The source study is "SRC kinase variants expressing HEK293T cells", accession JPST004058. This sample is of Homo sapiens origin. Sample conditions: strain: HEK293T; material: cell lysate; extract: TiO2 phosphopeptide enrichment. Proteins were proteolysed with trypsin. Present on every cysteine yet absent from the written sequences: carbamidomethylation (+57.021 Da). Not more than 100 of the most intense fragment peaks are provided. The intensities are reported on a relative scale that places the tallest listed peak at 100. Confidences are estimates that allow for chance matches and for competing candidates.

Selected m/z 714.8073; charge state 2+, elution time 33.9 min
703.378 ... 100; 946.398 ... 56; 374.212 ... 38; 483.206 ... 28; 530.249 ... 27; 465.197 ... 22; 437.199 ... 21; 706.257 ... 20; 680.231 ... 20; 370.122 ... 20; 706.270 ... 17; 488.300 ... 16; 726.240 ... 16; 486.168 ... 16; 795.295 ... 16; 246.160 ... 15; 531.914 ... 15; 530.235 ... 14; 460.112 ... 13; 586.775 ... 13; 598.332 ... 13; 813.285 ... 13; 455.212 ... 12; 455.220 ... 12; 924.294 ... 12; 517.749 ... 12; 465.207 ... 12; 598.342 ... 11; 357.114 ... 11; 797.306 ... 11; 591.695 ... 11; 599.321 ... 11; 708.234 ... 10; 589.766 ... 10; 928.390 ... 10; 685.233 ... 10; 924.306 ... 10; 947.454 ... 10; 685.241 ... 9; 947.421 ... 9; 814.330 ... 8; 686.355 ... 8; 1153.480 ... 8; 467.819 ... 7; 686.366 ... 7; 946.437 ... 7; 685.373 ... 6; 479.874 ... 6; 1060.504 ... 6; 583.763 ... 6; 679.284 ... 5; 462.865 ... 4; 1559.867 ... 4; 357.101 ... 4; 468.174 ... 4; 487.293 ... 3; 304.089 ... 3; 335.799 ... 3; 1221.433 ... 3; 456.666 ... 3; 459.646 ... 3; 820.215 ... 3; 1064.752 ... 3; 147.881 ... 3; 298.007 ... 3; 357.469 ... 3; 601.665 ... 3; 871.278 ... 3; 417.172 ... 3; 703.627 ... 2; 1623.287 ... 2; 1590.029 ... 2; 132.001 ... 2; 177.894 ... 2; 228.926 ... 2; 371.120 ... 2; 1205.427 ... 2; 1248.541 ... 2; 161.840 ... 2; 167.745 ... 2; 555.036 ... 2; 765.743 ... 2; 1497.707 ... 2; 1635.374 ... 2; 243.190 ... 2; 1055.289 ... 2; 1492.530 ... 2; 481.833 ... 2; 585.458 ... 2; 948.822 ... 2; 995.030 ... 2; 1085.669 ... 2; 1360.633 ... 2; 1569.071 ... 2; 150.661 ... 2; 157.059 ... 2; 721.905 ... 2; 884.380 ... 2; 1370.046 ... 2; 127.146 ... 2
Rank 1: [Gln->pyro-Glu]-QEELY[Phospho]SELQAR
Certainty: 99%
Alternative assignments: nothing close
Mods: cyclisation to pyroglutamate on the N-terminus and phosphorylation on Y5
Molecular formula: C58H90N15O25P
Monoisotopic mass: 1427.5970 Da
Bonds covered: 7 of 10
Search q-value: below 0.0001
From protein: Plectin (PLEC, Q15149)
Precursor neutral mass: 1427.600 Da
Fragment annotation: y2 at 246.160 | b3 at 370.122 | y3 at 374.212 | a4 at 455.212 | int Y[Phospho]SE at 460.112 | b4-18 at 465.197 | b4 at 483.206 | y4 at 487.293 | y8^2 at 530.249 | y5-18 at 598.332 | y5-17 at 599.321 | y6-18 at 685.373 | y6-17 at 686.355 | y6 at 703.378 | b5-18 at 708.234 | b5 at 726.240 | b6 at 813.285 | b7-18 at 924.306 | y7-18 at 928.390 | y7 at 946.398